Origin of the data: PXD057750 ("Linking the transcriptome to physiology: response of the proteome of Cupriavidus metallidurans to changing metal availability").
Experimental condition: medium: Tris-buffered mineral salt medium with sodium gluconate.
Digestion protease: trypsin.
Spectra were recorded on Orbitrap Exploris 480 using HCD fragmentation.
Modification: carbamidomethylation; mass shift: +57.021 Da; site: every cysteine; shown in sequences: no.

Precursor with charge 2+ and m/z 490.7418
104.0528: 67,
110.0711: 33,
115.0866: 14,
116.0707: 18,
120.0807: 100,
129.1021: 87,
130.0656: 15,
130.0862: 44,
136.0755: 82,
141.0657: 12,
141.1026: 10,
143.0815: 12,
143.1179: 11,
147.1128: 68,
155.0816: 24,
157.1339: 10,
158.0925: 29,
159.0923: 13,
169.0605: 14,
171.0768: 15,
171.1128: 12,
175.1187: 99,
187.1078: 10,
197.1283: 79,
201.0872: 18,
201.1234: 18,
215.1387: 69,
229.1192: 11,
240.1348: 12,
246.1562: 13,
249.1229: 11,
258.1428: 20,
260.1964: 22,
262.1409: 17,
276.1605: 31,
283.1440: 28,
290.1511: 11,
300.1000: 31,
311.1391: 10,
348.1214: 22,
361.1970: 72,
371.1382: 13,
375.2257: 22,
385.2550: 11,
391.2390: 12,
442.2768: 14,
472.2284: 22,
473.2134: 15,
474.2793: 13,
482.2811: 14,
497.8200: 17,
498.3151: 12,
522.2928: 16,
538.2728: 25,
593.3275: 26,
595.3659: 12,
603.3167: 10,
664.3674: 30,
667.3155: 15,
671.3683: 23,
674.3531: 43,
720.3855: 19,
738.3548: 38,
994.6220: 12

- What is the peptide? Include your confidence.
  - ELAEM[Oxidation]MLK [95%]

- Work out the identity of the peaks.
    104.0528 immonium M
  129.1021 y1-H2O+
  130.0862 y1-NH3+
  147.1128 y1+
  215.1387 a2+
  260.1964 y2+
  348.1214 internal AEM[Oxidation]
  391.2390 y3+
  538.2728 y4+
  603.3167 y5-CH4SO+
  667.3155 y5+
  674.3531 y6-CH4SO+
  738.3548 y6+
Likely interfering peptide: EGMAAFVEK, charge 2, m/z 491.24; its peaks: y3+ 375.2257, y4+ 522.2928, y5+ 593.3275, y6+ 664.3674